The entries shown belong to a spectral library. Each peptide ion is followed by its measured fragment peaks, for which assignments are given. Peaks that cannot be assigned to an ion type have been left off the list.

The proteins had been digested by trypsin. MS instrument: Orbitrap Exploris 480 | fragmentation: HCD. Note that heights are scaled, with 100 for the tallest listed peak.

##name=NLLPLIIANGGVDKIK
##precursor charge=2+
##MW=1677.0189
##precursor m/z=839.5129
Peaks
> 129.102;10% (y1-H2O)
> 147.112;8% (y1)
> 183.149;6% (int(LP-CO))
> 200.139;27% (a2)
> 211.143;13% (int(LP))
> 228.134;63% (b2)
> 324.231;11% (int(LLP))
> 341.219;54% (b3)
> 412.256;7% (int(IIAN))
> 437.312;5% (int(LLPL))
> 664.441;5% (b6)
> 669.411;72% (y13++)
> 716.431;6% (y7)
> 725.956;16% (y14++)
> 830.476;12% (y8)
> 901.508;18% (y9)
> 1014.592;27% (y10)
> 1127.678;9% (y11)
> 1240.774;4% (y12)
> 1337.817;100% (y13)
> 1450.902;5% (y14)
END
How sure: almost certain, 99%

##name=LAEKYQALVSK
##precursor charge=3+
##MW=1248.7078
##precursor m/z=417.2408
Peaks
> 129.102;61% (y1-H2O)
> 130.087;7% (y1-NH3)
> 136.076;100% (immonium Y)
> 147.113;12% (y1)
> 157.133;24% (a2)
> 185.130;12% (b2)
> 216.134;7% (y2-H2O)
> 234.145;24% (y2)
> 333.212;11% (y3)
> 446.300;6% (y4)
> 468.780;17% (y8++)
> 517.336;10% (y5)
> 524.293;11% (y9-H2O++)
> 533.298;6% (y9++)
> 568.817;30% (y10++)
> 645.393;11% (y6)
> 808.455;27% (y7)
> 936.554;7% (y8)
END
How sure: highly likely, 90%

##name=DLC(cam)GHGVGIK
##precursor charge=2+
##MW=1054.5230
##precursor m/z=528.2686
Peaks
> 110.071;12% (immonium H)
> 129.102;45% (y1-H2O)
> 130.086;24% (y1-NH3)
> 133.043;44% (immonium C(cam))
> 147.113;44% (y1)
> 201.123;100% (a2)
> 229.118;18% (b2)
> 317.218;12% (y3)
> 389.148;5% (b3)
> 405.701;6% (y8-NH3++)
> 414.213;51% (y8++)
> 470.755;16% (y9++)
> 473.308;20% (y5)
> 519.262;10% (parent-H2O++)
> 555.233;6% (a5)
> 583.228;6% (b5)
> 610.367;16% (y6)
> 640.249;8% (b6)
> 667.389;52% (y7)
> 739.318;9% (b7)
> 810.394;5% (y8-NH3)
> 827.418;71% (y8)
> 881.430;7% (a9)
> 909.424;15% (b9)
END
How sure: almost certain, 99%